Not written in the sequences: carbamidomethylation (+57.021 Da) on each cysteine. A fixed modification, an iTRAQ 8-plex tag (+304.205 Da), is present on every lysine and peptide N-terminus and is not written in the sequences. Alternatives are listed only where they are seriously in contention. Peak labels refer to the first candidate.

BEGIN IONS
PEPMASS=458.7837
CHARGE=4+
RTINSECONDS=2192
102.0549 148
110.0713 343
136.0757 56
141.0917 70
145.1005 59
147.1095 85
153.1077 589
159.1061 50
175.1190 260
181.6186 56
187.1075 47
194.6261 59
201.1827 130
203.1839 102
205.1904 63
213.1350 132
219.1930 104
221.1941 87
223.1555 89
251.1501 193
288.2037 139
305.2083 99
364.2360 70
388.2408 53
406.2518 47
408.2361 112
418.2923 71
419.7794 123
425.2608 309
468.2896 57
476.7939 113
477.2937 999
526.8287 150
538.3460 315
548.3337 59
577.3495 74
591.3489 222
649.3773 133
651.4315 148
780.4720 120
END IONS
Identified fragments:
  102.0549 imm(E)
  110.0713 imm(H)
  175.1190 y1
  213.1350 y3++
  223.1555 int. LH-CO
  251.1501 int. LH
  288.2037 y2
  364.2360 int. ILH
  408.2361 y3-NH3
  419.7794 b2++
  425.2608 y3
  468.2896 b3-H2O++
  477.2937 b3++
  526.8287 b4++
  538.3460 y4
  548.3337 int. KD
  591.3489 b5++
  651.4315 y5
  780.4720 y6
Top candidate: TKDVEILHLR - almost certain, 99%
Mods: only the fixed ones | Elemental formula: C68[13C]14H142N22[15N]2O22 | Calculated mass: 1831.1141 Da | Intensity explained: 65% | Bond coverage: 8 of 9 | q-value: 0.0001

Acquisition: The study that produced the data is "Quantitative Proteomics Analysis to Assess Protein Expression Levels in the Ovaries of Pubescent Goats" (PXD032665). The biological source of the sample is Capra hircus. The proteins had been digested by trypsin. Spectra from Q Exactive HF.